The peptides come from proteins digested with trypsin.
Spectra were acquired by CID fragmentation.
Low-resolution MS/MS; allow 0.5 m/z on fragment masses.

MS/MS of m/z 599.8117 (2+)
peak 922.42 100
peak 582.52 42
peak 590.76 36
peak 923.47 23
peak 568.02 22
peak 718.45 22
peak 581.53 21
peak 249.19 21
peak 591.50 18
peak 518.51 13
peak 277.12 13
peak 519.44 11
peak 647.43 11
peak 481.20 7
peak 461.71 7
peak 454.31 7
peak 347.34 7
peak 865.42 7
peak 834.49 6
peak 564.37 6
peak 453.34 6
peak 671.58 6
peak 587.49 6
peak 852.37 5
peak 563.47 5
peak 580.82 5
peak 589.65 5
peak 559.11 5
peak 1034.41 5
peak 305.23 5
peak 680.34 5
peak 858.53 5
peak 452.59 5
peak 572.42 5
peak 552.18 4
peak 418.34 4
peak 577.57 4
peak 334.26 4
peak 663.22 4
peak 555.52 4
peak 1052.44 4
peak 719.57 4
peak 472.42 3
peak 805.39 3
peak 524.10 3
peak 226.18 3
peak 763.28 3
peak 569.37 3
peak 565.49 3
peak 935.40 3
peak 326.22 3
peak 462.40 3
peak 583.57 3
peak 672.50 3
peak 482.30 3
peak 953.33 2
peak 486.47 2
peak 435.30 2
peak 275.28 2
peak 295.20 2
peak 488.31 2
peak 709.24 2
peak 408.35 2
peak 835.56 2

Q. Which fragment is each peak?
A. y_9 (922.42), parent-H2O²⁺ (590.76), y_9 iso1 (923.47), y_7 (718.45), a_2 (249.19), y_10²⁺ (518.51), b_2 (277.12), y_6 (647.43), b_4 (481.20), y_9²⁺ (461.71), y_3 (347.34), y_8 (865.42), b_8 (852.37), b_10-H2O (1034.41), b_6 (680.34), b_5 (552.18), y_4 (418.34), b_3 (334.26), b_6-NH3 (663.22), b_10 (1052.44), y_7 iso1 (719.57), b_7-H2O (763.28), b_9-H2O (935.40), b_4 iso1 (482.30)

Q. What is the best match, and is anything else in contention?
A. YLGM[Oxidation]AQTATVK
Conf.: 0.99

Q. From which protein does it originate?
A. Band 7 domain-containing protein (A0A8W8L6N7), residues 173 to 183; it is shared, with other genes numbering 1.